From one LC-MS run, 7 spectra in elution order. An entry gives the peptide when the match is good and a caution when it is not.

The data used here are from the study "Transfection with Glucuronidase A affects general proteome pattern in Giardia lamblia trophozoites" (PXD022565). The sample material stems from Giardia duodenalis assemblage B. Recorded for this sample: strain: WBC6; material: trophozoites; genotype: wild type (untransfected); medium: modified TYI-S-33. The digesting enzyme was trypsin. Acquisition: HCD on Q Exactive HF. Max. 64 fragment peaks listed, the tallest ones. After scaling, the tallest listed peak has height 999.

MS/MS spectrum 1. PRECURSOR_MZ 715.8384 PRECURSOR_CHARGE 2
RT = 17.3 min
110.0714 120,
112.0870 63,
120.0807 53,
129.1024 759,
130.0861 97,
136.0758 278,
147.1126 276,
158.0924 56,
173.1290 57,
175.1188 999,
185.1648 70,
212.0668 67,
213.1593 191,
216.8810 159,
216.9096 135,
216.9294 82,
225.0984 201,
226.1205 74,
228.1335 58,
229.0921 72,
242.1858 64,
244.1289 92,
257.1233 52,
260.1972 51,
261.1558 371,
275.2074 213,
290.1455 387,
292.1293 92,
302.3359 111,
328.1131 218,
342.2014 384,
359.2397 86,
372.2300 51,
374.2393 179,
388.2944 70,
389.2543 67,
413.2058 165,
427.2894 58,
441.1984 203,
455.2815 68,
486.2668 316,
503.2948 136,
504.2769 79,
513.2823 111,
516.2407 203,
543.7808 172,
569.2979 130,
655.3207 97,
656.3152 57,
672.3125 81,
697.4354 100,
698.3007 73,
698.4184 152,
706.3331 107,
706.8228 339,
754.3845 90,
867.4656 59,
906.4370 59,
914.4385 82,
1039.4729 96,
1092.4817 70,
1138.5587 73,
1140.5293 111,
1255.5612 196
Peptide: NNDDSLVRPEDR via the M+1 peak, near certain
Molecular formula: C56H92N20O24
Explained intensity: 35%
Bond coverage: 6 of 11
Assigned peaks:
110.0714 120 "?",
112.0870 63 "immonium R-NH3",
120.0807 53 "?",
129.1024 759 "?",
130.0861 97 "?",
136.0758 278 "?",
147.1126 276 "?",
158.0924 56 "y(1)-NH3",
173.1290 57 "?",
175.1188 999 "y(1)",
185.1648 70 "?",
212.0668 67 "b(2)-NH3",
213.1593 191 "?",
216.8810 159 "?",
216.9096 135 "?",
216.9294 82 "?",
225.0984 201 "?",
226.1205 74 "?",
228.1335 58 "?",
229.0921 72 "b(2)",
242.1858 64 "?",
244.1289 92 "?",
257.1233 52 "?",
260.1972 51 "?",
261.1558 371 "?",
275.2074 213 "?",
290.1455 387 "y(2)",
292.1293 92 "?",
302.3359 111 "?",
328.1131 218 "?",
342.2014 384 "?",
359.2397 86 "?",
372.2300 51 "?",
374.2393 179 "?",
388.2944 70 "?",
389.2543 67 "?",
413.2058 165 "?",
427.2894 58 "?",
441.1984 203 "?",
455.2815 68 "?",
486.2668 316 "y(8)++",
503.2948 136 "?",
504.2769 79 "?",
513.2823 111 "?",
516.2407 203 "y(4)",
543.7808 172 "y(9)++",
569.2979 130 "?",
655.3207 97 "y(5)-NH3",
656.3152 57 "?",
672.3125 81 "?",
697.4354 100 "?",
698.3007 73 "?",
698.4184 152 "?",
706.3331 107 "parent-H2O++",
706.8228 339 "parent-NH3++",
754.3845 90 "y(6)-NH3",
867.4656 59 "y(7)-NH3",
906.4370 59 "?",
914.4385 82 "b(8)",
1039.4729 96 "?",
1092.4817 70 "?",
1138.5587 73 "?",
1140.5293 111 "b(10)",
1255.5612 196 "b(11)"

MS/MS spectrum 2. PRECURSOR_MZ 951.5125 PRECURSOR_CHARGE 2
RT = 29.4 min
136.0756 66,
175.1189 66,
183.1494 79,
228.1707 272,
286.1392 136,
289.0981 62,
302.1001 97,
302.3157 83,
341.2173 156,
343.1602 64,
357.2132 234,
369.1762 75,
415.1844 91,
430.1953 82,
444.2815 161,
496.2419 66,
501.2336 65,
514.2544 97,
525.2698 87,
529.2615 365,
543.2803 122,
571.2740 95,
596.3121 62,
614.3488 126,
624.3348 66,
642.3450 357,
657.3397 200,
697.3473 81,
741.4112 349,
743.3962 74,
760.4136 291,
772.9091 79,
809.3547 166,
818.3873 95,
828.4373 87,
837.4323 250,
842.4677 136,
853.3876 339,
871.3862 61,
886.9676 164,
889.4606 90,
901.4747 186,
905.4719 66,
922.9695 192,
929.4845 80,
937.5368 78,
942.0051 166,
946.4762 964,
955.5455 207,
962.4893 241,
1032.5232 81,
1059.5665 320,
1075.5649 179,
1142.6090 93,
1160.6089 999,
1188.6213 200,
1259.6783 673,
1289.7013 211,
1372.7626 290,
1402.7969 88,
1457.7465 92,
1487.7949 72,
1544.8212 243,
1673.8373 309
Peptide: VKEGDIVTIGEC(cam)RPLSK via the M+1 peak, near certain
Molecular formula: C81H141N23O27S
Explained intensity: 65%
Bond coverage: 12 of 16
Source protein: SSU ribosomal protein S17P/S11 (QR46_4117, A0A132NPI8)
Residues: 191-207
Assigned peaks:
136.0756 66 "?",
175.1189 66 "?",
183.1494 79 "?",
228.1707 272 "b(2)",
286.1392 136 "int. GDI",
289.0981 62 "?",
302.1001 97 "int. EGD",
302.3157 83 "?",
341.2173 156 "?",
343.1602 64 "?",
357.2132 234 "b(3)",
369.1762 75 "?",
415.1844 91 "int. EGDI",
430.1953 82 "int. KEGD",
444.2815 161 "y(4)",
496.2419 66 "?",
501.2336 65 "?",
514.2544 97 "?",
525.2698 87 "?",
529.2615 365 "b(5)",
543.2803 122 "?",
571.2740 95 "?",
596.3121 62 "?",
614.3488 126 "a(6)",
624.3348 66 "b(6)-H2O",
642.3450 357 "b(6)",
657.3397 200 "?",
697.3473 81 "?",
741.4112 349 "b(7)",
743.3962 74 "?",
760.4136 291 "y(6)",
772.9091 79 "y(14)++",
809.3547 166 "?",
818.3873 95 "?",
828.4373 87 "?",
837.4323 250 "y(15)++",
842.4677 136 "b(8)",
853.3876 339 "?",
871.3862 61 "?",
886.9676 164 "?",
889.4606 90 "y(7)",
901.4747 186 "y(16)++",
905.4719 66 "?",
922.9695 192 "?",
929.4845 80 "?",
937.5368 78 "b(9)-H2O",
942.0051 166 "parent-H2O++",
946.4762 964 "y(8)",
955.5455 207 "b(9)",
962.4893 241 "?",
1032.5232 81 "?",
1059.5665 320 "y(9)",
1075.5649 179 "?",
1142.6090 93 "y(10)-H2O",
1160.6089 999 "y(10)",
1188.6213 200 "?",
1259.6783 673 "y(11)",
1289.7013 211 "?",
1372.7626 290 "y(12)",
1402.7969 88 "?",
1457.7465 92 "b(13)",
1487.7949 72 "y(13)",
1544.8212 243 "y(14)",
1673.8373 309 "?"

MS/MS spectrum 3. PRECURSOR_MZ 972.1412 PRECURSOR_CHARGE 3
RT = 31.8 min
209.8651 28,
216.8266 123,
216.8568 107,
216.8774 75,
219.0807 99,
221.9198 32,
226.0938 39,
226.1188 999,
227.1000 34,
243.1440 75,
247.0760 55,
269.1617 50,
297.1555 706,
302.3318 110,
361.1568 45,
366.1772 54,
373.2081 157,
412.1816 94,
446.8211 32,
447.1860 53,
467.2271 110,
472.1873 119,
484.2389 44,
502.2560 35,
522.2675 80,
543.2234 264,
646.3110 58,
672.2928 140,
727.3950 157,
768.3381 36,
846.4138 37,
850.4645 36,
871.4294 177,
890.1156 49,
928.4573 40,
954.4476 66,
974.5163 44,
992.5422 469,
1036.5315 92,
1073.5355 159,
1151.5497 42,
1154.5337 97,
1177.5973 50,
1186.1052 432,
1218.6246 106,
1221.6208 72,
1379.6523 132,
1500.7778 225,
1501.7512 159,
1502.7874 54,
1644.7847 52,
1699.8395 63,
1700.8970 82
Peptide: DMPQAPGAPSFDAKPANPEPPAPKEPEK via the M+1 peak, very likely
Molecular formula: C129H197N33O42S
Explained intensity: 67%
Bond coverage: 11 of 27
Assigned peaks:
209.8651 28 "?",
216.8266 123 "?",
216.8568 107 "?",
216.8774 75 "?",
219.0807 99 "a(2)",
221.9198 32 "?",
226.0938 39 "?",
226.1188 999 "int. APG",
227.1000 34 "?",
243.1440 75 "?",
247.0760 55 "b(2)",
269.1617 50 "?",
297.1555 706 "int. PQA",
302.3318 110 "?",
361.1568 45 "?",
366.1772 54 "?",
373.2081 157 "y(3)",
412.1816 94 "int. ANPE",
446.8211 32 "?",
447.1860 53 "int. PSFD",
467.2271 110 "?",
472.1873 119 "b(4)",
484.2389 44 "y(4)-H2O",
502.2560 35 "y(4)",
522.2675 80 "int. PQAPGA",
543.2234 264 "b(5)",
646.3110 58 "?",
672.2928 140 "?",
727.3950 157 "y(6)",
768.3381 36 "b(8)",
846.4138 37 "?",
850.4645 36 "y(16)++",
871.4294 177 "?",
890.1156 49 "?",
928.4573 40 "?",
954.4476 66 "?",
974.5163 44 "y(9)-H2O",
992.5422 469 "y(9)",
1036.5315 92 "?",
1073.5355 159 "y(20)++",
1151.5497 42 "?",
1154.5337 97 "?",
1177.5973 50 "y(23)-NH3++",
1186.1052 432 "y(23)++",
1218.6246 106 "y(11)",
1221.6208 72 "y(24)++",
1379.6523 132 "?",
1500.7778 225 "y(14)",
1501.7512 159 "?",
1502.7874 54 "?",
1644.7847 52 "?",
1699.8395 63 "?",
1700.8970 82 "?"

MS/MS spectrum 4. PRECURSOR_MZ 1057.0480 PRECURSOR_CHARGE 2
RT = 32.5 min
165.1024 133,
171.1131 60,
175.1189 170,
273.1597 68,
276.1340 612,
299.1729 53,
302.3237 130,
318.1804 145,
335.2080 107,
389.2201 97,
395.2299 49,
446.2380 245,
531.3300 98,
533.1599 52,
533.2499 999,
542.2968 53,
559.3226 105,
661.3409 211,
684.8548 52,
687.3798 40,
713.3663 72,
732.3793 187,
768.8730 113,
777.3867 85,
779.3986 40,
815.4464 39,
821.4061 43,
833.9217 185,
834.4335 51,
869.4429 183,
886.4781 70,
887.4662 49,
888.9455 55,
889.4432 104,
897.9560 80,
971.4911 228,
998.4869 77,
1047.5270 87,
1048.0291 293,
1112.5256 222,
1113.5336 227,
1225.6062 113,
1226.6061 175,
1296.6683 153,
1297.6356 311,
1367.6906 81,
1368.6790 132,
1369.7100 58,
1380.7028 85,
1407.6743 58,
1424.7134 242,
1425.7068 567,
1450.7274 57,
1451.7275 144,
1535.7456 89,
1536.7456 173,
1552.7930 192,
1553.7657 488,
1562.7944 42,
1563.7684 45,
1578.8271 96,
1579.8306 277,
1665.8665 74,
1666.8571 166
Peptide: GIFQIQGAAIN(deam)EHAKPTC(cam)R via the M+1 peak, likely or GIFQIQ(deam)GAAINEHAKPTC(cam)R via the M+1 peak, long shot
Assigned peaks (first sequence):
165.1024 133 "?",
171.1131 60 "b(2)",
175.1189 170 "y(1)",
273.1597 68 "?",
276.1340 612 "int. FQ",
299.1729 53 "int. IQG",
302.3237 130 "?",
318.1804 145 "b(3)",
335.2080 107 "?",
389.2201 97 "int. IFQ",
395.2299 49 "?",
446.2380 245 "b(4)",
531.3300 98 "a(5)",
533.1599 52 "?",
533.2499 999 "y(4)",
542.2968 53 "b(5)-NH3",
559.3226 105 "b(5)",
661.3409 211 "y(5)",
684.8548 52 "?",
687.3798 40 "b(6)",
713.3663 72 "?",
732.3793 187 "y(6)",
768.8730 113 "y(14)-NH3++",
777.3867 85 "y(14)++",
779.3986 40 "?",
815.4464 39 "b(8)",
821.4061 43 "?",
833.9217 185 "y(15)++",
834.4335 51 "?",
869.4429 183 "y(7)",
886.4781 70 "b(9)",
887.4662 49 "?",
888.9455 55 "y(16)-H2O++",
889.4432 104 "y(16)-NH3++",
897.9560 80 "y(16)++",
971.4911 228 "y(17)++",
998.4869 77 "y(8)",
1047.5270 87 "parent-H2O++",
1048.0291 293 "parent-NH3++",
1112.5256 222 "?",
1113.5336 227 "?",
1225.6062 113 "b(12)-H2O",
1226.6061 175 "y(10)",
1296.6683 153 "?",
1297.6356 311 "y(11)",
1367.6906 81 "?",
1368.6790 132 "y(12)",
1369.7100 58 "?",
1380.7028 85 "b(13)",
1407.6743 58 "y(13)-H2O",
1424.7134 242 "?",
1425.7068 567 "y(13)",
1450.7274 57 "?",
1451.7275 144 "b(14)",
1535.7456 89 "y(14)-H2O",
1536.7456 173 "y(14)-NH3",
1552.7930 192 "?",
1553.7657 488 "y(14)",
1562.7944 42 "b(15)-NH3",
1563.7684 45 "?",
1578.8271 96 "?",
1579.8306 277 "b(15)",
1665.8665 74 "?",
1666.8571 166 "y(15)"

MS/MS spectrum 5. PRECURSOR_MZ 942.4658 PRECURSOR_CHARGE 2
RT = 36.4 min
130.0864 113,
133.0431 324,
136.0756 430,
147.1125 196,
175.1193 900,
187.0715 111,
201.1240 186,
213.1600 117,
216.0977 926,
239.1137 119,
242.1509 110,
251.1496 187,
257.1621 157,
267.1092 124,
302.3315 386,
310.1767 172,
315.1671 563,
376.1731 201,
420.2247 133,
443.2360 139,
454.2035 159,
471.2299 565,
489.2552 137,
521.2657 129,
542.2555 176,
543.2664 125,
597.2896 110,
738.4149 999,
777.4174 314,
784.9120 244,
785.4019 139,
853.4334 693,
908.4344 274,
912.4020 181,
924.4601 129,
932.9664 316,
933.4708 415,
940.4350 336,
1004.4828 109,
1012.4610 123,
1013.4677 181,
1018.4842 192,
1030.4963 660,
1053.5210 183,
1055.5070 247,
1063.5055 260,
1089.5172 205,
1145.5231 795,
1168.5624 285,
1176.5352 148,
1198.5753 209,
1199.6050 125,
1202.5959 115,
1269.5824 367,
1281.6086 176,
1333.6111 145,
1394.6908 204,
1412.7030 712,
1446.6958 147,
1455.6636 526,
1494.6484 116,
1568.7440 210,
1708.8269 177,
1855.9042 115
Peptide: AGGERPFISDDSLTYVR via the M+1 peak, near certain
Molecular formula: C82H127N23O28
Explained intensity: 51%
Bond coverage: 8 of 16
Assigned peaks:
130.0864 113 "?",
133.0431 324 "?",
136.0756 430 "immonium Y",
147.1125 196 "?",
175.1193 900 "y(1)",
187.0715 111 "int. GE",
201.1240 186 "int. IS",
213.1600 117 "?",
216.0977 926 "?",
239.1137 119 "?",
242.1509 110 "?",
251.1496 187 "?",
257.1621 157 "y(2)-NH3",
267.1092 124 "?",
302.3315 386 "?",
310.1767 172 "?",
315.1671 563 "?",
376.1731 201 "?",
420.2247 133 "y(3)-NH3",
443.2360 139 "a(5)",
454.2035 159 "b(5)-NH3",
471.2299 565 "b(5)",
489.2552 137 "?",
521.2657 129 "y(4)-NH3",
542.2555 176 "?",
543.2664 125 "?",
597.2896 110 "?",
738.4149 999 "y(6)",
777.4174 314 "?",
784.9120 244 "y(13)++",
785.4019 139 "?",
853.4334 693 "y(7)",
908.4344 274 "?",
912.4020 181 "?",
924.4601 129 "?",
932.9664 316 "parent-H2O++",
933.4708 415 "parent-NH3++",
940.4350 336 "?",
1004.4828 109 "?",
1012.4610 123 "?",
1013.4677 181 "b(10)-NH3",
1018.4842 192 "?",
1030.4963 660 "b(10)",
1053.5210 183 "?",
1055.5070 247 "y(9)",
1063.5055 260 "?",
1089.5172 205 "?",
1145.5231 795 "b(11)",
1168.5624 285 "y(10)",
1176.5352 148 "?",
1198.5753 209 "?",
1199.6050 125 "?",
1202.5959 115 "?",
1269.5824 367 "?",
1281.6086 176 "?",
1333.6111 145 "?",
1394.6908 204 "y(12)-H2O",
1412.7030 712 "y(12)",
1446.6958 147 "b(14)",
1455.6636 526 "?",
1494.6484 116 "?",
1568.7440 210 "?",
1708.8269 177 "b(16)",
1855.9042 115 "?"

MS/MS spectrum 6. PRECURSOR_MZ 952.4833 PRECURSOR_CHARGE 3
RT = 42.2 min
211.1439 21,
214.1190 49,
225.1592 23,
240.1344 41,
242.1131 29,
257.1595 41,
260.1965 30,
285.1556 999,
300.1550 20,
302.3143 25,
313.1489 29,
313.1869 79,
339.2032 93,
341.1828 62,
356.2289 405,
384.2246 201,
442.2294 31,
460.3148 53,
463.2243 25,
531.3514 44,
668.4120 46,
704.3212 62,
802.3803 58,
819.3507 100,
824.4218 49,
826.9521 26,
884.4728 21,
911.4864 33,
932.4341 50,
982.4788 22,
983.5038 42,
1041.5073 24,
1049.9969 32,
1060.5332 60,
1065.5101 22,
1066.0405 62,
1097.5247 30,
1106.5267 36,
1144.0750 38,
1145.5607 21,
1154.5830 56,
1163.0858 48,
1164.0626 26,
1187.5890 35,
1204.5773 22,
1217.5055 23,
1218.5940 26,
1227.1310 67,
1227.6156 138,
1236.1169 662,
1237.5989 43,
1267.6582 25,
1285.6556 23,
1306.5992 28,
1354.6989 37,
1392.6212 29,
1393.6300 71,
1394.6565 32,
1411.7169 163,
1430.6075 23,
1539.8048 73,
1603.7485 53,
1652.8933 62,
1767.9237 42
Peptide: VANVPSGVTFDDIKGSLNENEHASILK via the M+1 peak, very likely
Molecular formula: C124H200N34O43
Explained intensity: 72%
Bond coverage: 17 of 26
Assigned peaks:
211.1439 21 "?",
214.1190 49 "int. NV",
225.1592 23 "?",
240.1344 41 "?",
242.1131 29 "int. PSG",
257.1595 41 "a(3)",
260.1965 30 "y(2)",
285.1556 999 "b(3)",
300.1550 20 "?",
302.3143 25 "?",
313.1489 29 "?",
313.1869 79 "?",
339.2032 93 "?",
341.1828 62 "int. VPSG",
356.2289 405 "a(4)",
384.2246 201 "b(4)",
442.2294 31 "int. PSGVT",
460.3148 53 "y(4)",
463.2243 25 "?",
531.3514 44 "y(5)",
668.4120 46 "y(6)",
704.3212 62 "?",
802.3803 58 "?",
819.3507 100 "?",
824.4218 49 "?",
826.9521 26 "y(15)++",
884.4728 21 "y(16)++",
911.4864 33 "y(8)",
932.4341 50 "?",
982.4788 22 "?",
983.5038 42 "?",
1041.5073 24 "?",
1049.9969 32 "?",
1060.5332 60 "?",
1065.5101 22 "?",
1066.0405 62 "y(19)++",
1097.5247 30 "?",
1106.5267 36 "?",
1144.0750 38 "y(21)++",
1145.5607 21 "?",
1154.5830 56 "y(10)",
1163.0858 48 "?",
1164.0626 26 "?",
1187.5890 35 "y(22)++",
1204.5773 22 "?",
1217.5055 23 "?",
1218.5940 26 "?",
1227.1310 67 "y(23)-H2O++",
1227.6156 138 "y(23)-NH3++",
1236.1169 662 "y(23)++",
1237.5989 43 "?",
1267.6582 25 "y(11)",
1285.6556 23 "y(24)++",
1306.5992 28 "?",
1354.6989 37 "y(12)",
1392.6212 29 "?",
1393.6300 71 "?",
1394.6565 32 "?",
1411.7169 163 "y(13)",
1430.6075 23 "?",
1539.8048 73 "y(14)",
1603.7485 53 "?",
1652.8933 62 "y(15)",
1767.9237 42 "y(16)"

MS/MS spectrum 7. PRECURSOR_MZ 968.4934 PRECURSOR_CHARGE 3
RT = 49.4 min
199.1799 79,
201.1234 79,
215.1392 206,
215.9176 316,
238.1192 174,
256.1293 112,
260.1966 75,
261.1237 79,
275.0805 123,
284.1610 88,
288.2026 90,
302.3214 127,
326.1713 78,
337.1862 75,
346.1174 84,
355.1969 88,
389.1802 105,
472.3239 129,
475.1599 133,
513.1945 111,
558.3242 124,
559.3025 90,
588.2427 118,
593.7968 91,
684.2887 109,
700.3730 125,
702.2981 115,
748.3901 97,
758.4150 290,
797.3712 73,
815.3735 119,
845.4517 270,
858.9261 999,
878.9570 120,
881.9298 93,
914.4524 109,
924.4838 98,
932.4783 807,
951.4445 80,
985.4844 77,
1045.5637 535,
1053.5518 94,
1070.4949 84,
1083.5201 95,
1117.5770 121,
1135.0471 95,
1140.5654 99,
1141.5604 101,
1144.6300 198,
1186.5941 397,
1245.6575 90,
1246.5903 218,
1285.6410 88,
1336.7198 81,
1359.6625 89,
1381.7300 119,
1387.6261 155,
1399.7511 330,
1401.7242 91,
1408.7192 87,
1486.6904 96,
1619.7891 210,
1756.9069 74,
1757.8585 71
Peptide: TIEDADGITATLSTNPGTVISSGNDALIR via the M+1 peak, very likely
Molecular formula: C121H204N34O48
Explained intensity: 43%
Bond coverage: 11 of 28
Assigned peaks:
199.1799 79 "?",
201.1234 79 "int. LS",
215.1392 206 "b(2)",
215.9176 316 "?",
238.1192 174 "int. PGT-H2O",
256.1293 112 "int. PGT",
260.1966 75 "?",
261.1237 79 "?",
275.0805 123 "?",
284.1610 88 "?",
288.2026 90 "y(2)",
302.3214 127 "?",
326.1713 78 "b(3)-H2O",
337.1862 75 "?",
346.1174 84 "?",
355.1969 88 "int. PGTV",
389.1802 105 "?",
472.3239 129 "y(4)",
475.1599 133 "?",
513.1945 111 "?",
558.3242 124 "?",
559.3025 90 "?",
588.2427 118 "?",
593.7968 91 "?",
684.2887 109 "b(7)-H2O",
700.3730 125 "y(14)++",
702.2981 115 "b(7)",
748.3901 97 "y(15)-H2O++",
758.4150 290 "y(7)",
797.3712 73 "b(8)-H2O",
815.3735 119 "b(8)",
845.4517 270 "y(8)",
858.9261 999 "?",
878.9570 120 "?",
881.9298 93 "?",
914.4524 109 "?",
924.4838 98 "?",
932.4783 807 "y(9)",
951.4445 80 "?",
985.4844 77 "?",
1045.5637 535 "y(10)",
1053.5518 94 "?",
1070.4949 84 "b(11)-H2O",
1083.5201 95 "?",
1117.5770 121 "?",
1135.0471 95 "?",
1140.5654 99 "?",
1141.5604 101 "?",
1144.6300 198 "y(11)",
1186.5941 397 "?",
1245.6575 90 "?",
1246.5903 218 "?",
1285.6410 88 "?",
1336.7198 81 "?",
1359.6625 89 "?",
1381.7300 119 "y(14)-H2O",
1387.6261 155 "?",
1399.7511 330 "y(14)",
1401.7242 91 "?",
1408.7192 87 "?",
1486.6904 96 "b(15)-NH3",
1619.7891 210 "?",
1756.9069 74 "?",
1757.8585 71 "?"